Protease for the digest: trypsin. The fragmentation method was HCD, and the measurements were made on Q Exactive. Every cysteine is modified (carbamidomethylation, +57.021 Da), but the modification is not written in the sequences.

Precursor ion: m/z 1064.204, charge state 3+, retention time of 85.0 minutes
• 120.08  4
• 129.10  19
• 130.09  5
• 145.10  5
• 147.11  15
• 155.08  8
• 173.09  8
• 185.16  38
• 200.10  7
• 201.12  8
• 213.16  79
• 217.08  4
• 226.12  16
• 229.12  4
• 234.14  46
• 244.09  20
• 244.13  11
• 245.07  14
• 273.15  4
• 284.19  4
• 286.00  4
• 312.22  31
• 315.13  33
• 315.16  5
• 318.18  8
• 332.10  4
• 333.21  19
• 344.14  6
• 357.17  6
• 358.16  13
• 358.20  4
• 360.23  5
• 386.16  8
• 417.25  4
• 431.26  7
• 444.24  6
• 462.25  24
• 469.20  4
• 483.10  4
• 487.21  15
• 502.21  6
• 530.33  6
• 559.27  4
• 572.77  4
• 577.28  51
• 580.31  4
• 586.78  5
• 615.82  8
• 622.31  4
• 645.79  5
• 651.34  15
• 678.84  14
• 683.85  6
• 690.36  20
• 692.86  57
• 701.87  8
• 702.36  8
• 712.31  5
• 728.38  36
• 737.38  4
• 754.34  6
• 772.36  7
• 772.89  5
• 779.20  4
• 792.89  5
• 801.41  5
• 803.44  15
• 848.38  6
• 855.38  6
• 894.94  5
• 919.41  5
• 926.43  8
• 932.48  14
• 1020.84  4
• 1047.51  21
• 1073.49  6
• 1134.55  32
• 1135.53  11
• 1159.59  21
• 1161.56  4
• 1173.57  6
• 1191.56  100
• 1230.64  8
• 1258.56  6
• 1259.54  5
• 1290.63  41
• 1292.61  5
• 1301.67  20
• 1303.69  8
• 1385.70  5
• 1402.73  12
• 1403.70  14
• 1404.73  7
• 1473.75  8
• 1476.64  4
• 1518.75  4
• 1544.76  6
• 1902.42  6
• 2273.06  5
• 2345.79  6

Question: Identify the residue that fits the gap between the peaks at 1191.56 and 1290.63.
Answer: The spacing of 99.07 matches valine (V), whose residue mass is 99.07.

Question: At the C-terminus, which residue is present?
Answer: That is lysine (K).

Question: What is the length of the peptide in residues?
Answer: 32 residues in total.

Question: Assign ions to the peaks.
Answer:
147.11,y1
234.14,y2
333.21,y3
462.25,y4
577.28,y5
690.36,y6
932.48,y8
1047.51,y9
1134.55,y10
1191.56,y11
1290.63,y12
1403.70,y13
702.36,y13^2
1518.75,y14
894.94,y18^2
213.16,b2
312.22,b3
530.33,b5
803.44,b8
1159.59,b11
580.31,b11^2
1230.64,b12
615.82,b12^2
1301.67,b13
651.34,b13^2
1402.73,b14
701.87,b14^2
1473.75,b15
737.38,b15^2
772.89,b16^2
801.41,b17^2
129.10,y1-18
130.09,y1-17
444.24,y4-18
559.27,y5-18
1173.57,y11-18
1385.70,b14-17
692.86,b14-18^2
728.38,b15-18^2
792.89,b17-17^2
185.16,a2
145.10,AT-28 internal
155.08,AT-18 internal
173.09,AT internal
200.10,AAG internal
201.12,DI-28 internal
217.08,DE-28 internal
226.12,AAT-18 internal
229.12,DI internal
244.09,GAD internal
244.13,AAT internal
245.07,DE internal
315.13,AGAD internal
318.18,VFA internal
332.10,SDE internal
344.14,DEV internal
357.17,GADI internal
358.16,DEL internal
360.23,LVF internal
120.08,immonium F

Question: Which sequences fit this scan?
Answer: VLVFATGDRAEAATAAGADIVGSDELIDEVSK
Certainty: very high

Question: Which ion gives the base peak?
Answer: m/z 1191.56 is y11: the last 11 residues (GSDELIDEVSK), charge 1+.